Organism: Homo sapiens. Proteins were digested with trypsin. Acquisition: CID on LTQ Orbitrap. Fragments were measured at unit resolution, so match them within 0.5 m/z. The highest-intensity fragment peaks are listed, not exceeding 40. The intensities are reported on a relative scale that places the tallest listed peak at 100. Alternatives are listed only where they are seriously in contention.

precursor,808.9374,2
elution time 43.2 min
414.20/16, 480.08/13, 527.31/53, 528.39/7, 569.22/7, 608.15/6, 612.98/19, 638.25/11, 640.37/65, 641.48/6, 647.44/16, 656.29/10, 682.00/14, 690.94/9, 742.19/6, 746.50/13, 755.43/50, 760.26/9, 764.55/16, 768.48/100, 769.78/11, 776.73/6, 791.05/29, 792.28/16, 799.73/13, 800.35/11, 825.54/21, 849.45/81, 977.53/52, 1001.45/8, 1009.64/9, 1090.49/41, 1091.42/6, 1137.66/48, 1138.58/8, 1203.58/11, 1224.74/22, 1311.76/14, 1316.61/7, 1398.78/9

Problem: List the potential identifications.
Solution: {"(+229.16)-ALLLQGPSQSSSEA": "confident"}

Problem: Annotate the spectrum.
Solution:
m/z 414.20: b2
m/z 480.08: y5
m/z 527.31: b3
m/z 528.39: b3 isotope
m/z 608.15: y6
m/z 640.37: b4
m/z 641.48: b4 isotope
m/z 768.48: b5
m/z 792.28: y8
m/z 799.73: precursor-H2O++
m/z 825.54: b6
m/z 849.45: y9
m/z 977.53: y10
m/z 1009.64: b8
m/z 1090.49: y11
m/z 1091.42: y11 isotope
m/z 1137.66: b9
m/z 1138.58: b9 isotope
m/z 1203.58: y12
m/z 1224.74: b10
m/z 1311.76: b11
m/z 1316.61: y13
m/z 1398.78: b12

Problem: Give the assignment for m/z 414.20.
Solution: The peak at m/z 414.20 is the ion b2, which here means the first 2 residues (AL), charge 1+.

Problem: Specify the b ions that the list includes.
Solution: b2, b3, b4, b5, b6, b8, b9, b10, b11 and b12.